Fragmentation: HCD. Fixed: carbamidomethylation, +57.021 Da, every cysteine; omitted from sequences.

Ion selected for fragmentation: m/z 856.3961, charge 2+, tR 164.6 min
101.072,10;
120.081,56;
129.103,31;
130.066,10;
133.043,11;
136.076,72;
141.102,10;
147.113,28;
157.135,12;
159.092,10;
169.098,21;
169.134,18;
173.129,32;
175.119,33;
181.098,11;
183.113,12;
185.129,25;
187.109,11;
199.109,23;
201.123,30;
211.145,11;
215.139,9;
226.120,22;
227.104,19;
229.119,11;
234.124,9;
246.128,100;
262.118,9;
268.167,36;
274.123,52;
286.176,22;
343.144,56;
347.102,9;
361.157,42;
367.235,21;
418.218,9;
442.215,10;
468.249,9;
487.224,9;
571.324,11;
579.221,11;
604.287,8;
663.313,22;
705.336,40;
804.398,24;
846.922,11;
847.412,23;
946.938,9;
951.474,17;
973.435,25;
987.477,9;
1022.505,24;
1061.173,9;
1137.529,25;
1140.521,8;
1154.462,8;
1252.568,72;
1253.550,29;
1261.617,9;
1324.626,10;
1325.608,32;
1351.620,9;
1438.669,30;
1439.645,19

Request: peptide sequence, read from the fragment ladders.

The precursor m/z of 856.3961 at charge 2+ translates to a neutral mass of 1710.778 Da.

y series (read from the C-terminus; start 19.018, water plus a proton):
y1 175.119: +156.101 = R
y3 418.218: +243.099 = a gap (could be D + Q, or E + N, or G + W, in either order)
y 604.287: +186.069 = a gap (could be W, or A + D, or E + G, in either order)
y 705.336: +101.049 = T
y 804.398: +99.062 = V
y 951.474: +147.076 = F
y 1022.505: +71.031 = A
y 1137.529: +115.024 = D
y 1252.568: +115.039 = perhaps D
y 1351.620: +99.052 = V
y 1438.669: +87.049 = S
MH+ minus the last y ion: 273.12 = a gap (could be C(+57.02) + L/I, or S + W, in either order)

b-ion series, N-terminus onward, starting at 1.007 (a proton):
b2 274.123: +273.116 = a gap (could be C(+57.02) + L/I, or S + W, in either order)
b3 361.157: +87.034 = S

Putting the steps together: [273.116 Da]SV[115.039 Da]DAFVT[186.069 Da][243.099 Da]R. This is not a full sequence.

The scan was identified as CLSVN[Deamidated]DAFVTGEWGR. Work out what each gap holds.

- C[Carbamidomethyl]L: calculated 273.115, observed 273.116
- N[Deamidated]: calculated 115.027, observed 115.039
- GE: calculated 186.064, observed 186.069
- WG: calculated 243.101, observed 243.099
Calculated mass 1710.767 Da; observed 1710.778 Da.

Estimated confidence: secure, 99%
Labelled peaks: {"imm(F)": 120.081, "a(1)": 133.043, "imm(W)": 159.092, "internal SV-H2O": 169.098, "internal LS-CO": 173.129, "y(1)": 175.119, "internal LS-H2O": 183.113, "internal SV": 187.109, "internal LS": 201.123, "a(2)": 246.128, "b(2)": 274.123, "b(3)-H2O": 343.144, "b(3)": 361.157, "y(3)": 418.218, "b(4)-H2O": 442.215, "y(5)": 604.287, "y(6)": 705.336, "y(7)": 804.398, "y(8)": 951.474, "y(9)": 1022.505, "y(10)": 1137.529, "y(11)": 1252.568, "y(12)": 1351.620, "y(13)": 1438.669}